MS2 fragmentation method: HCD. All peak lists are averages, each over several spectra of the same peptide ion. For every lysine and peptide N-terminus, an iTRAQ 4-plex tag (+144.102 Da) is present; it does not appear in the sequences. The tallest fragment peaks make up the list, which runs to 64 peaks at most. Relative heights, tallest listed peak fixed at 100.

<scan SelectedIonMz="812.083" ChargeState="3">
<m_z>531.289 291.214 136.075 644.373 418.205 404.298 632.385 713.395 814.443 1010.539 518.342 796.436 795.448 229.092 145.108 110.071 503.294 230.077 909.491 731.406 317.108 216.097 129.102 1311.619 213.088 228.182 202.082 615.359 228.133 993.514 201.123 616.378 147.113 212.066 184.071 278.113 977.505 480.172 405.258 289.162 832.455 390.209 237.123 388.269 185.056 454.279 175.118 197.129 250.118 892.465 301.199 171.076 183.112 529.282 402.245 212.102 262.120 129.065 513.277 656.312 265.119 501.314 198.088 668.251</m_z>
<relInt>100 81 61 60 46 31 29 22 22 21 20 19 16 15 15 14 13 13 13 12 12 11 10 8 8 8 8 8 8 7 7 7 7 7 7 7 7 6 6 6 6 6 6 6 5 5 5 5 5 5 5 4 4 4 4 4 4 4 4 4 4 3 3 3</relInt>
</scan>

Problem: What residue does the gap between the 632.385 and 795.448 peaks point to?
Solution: The interval measures 163.063 and matches tyrosine (Y), residue mass 163.063.

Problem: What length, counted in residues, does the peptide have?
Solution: Its length is 19 residues.

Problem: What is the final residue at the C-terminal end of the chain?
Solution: That is lysine (K).

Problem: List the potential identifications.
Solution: GSELISTYSNDITNYNNIK
Estimated probability: 99%

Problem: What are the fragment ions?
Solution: Imm-Y 136.075, intact tag 145.108, internal IS-H2O 183.112, internal SN-H2O 184.071, internal TN-H2O 198.088, internal IS 201.123, internal SN 202.082, internal TN 216.097, internal NI 228.133, internal NN 229.092, internal ND 230.077, internal TY-CO 237.123, internal NY-CO 250.118, internal TY 265.119, internal NY 278.113, b2+ 289.162, y1+ 291.214, internal SND 317.108, a3+ 390.209, y2+ 404.298, b3+ 418.205, internal YSND 480.172, y3-NH3+ 501.314, a4+ 503.294, b4-H2O+ 513.277, y3+ 518.342, b4+ 531.289, y4-NH3+ 615.359, a5+ 616.378, y4+ 632.385, b5+ 644.373, b6-H2O+ 713.395, b6+ 731.406, y5+ 795.448, b7-H2O+ 814.443, b7+ 832.455, y6-NH3+ 892.465, y6+ 909.491, b8-H2O+ 977.505, y7-NH3+ 993.514, y7+ 1010.539, b11+ 1311.619

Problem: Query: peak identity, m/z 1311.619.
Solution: The m/z 1311.619 peak is b11+, meaning the first 11 residues (GSELISTYSND), charge 1+.

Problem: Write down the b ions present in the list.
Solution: b2, b3, b4, b5, b6, b7 and b11.

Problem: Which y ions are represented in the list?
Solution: y1, y2, y3, y4, y5, y6 and y7.